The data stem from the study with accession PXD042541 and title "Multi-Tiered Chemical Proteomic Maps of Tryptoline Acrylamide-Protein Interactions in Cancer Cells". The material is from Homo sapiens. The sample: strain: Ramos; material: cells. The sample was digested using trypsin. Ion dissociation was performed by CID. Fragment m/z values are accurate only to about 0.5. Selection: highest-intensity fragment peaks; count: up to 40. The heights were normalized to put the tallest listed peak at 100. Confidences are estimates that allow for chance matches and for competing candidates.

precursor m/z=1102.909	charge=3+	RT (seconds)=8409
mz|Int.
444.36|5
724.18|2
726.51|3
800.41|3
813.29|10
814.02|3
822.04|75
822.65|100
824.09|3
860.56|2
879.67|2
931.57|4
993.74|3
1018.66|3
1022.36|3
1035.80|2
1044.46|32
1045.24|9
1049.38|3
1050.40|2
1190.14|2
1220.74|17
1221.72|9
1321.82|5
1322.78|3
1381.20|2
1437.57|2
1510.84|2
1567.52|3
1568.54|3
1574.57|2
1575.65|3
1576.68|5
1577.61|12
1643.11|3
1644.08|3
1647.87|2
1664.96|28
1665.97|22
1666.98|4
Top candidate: (tmtpro)-ELAQNASSDTPMDPVTFIQTLPSDLRR, 0.90
Formula: C136[13C]7H233N37[15N]2O48S
Protein: E3 ubiquitin-protein ligase HUWE1 (HUWE1, Q7Z6Z7)
Taxon: Homo sapiens
Measured neutral mass: 3305.705 Da
Stretches of unproven order: L2-N5, S8-D9, P11-M12, P14-V15, T16-D24, L25-R27
Peak assignments:
  444.36 y3+
  724.18 y12++
  726.51 y6-NH3+
  813.29 y14-H2O++
  822.04 y14++
  824.09 b13-H2O++
  860.56 b5+
  879.67 y15++
  931.57 b6+
  993.74 y17++
  1018.66 b7+
  1044.46 y18++
  1220.74 b9+
  1221.72 b9+ isotope
  1321.82 b10+
  1322.78 b10+ isotope
  1437.57 y26++
  1643.11 y14+
  1644.08 y14+ isotope
  1647.87 b13-NH3+
  1664.96 b13+
  1665.97 b13+ isotope